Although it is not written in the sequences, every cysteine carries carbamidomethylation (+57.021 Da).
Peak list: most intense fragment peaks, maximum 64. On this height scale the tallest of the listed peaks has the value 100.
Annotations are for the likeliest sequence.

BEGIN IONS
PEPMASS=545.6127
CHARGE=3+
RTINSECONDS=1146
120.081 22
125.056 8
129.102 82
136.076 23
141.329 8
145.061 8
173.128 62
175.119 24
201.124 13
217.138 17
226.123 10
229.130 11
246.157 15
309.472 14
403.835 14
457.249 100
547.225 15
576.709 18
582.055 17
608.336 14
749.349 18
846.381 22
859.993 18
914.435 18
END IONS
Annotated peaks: 175.119 = y1, 246.157 = y2, 457.249 = y4, 229.130 = y4^2, 914.435 = y8, 201.124 = b2, 173.128 = a2
Sequences that fit:
1) SIVNHAVVNEDPNAR, probability 90%
PTMs: none | Elemental formula: C68H111N23O24 | Explained intensity: 43% | Bond coverage: 5 of 14 | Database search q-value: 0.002 | Measured neutral mass: 1633.816 Da | Order not fixed by the main ion series: S1-I2, V3-V7, V8-D11, P12-N13

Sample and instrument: Sample origin: Salmo salar. The study tested how diets with graded levels of black soldier fly larvae meal or paste, replacing part of the protein of a fishmeal and plant protein control diet, affect gut health, immune response and the skin mucus proteome of pre-smolt Atlantic salmon. Seven diets (two controls, three larvae meal levels, two larvae paste levels) were fed to triplicate tanks for seven weeks, and skin mucus from three fish per diet was analysed by label-free proteomics. Recorded for this sample: material: skin mucus; time: 7 weeks of feeding. Digestion protease: trypsin. MS instrument: Q Exactive | fragmentation: HCD.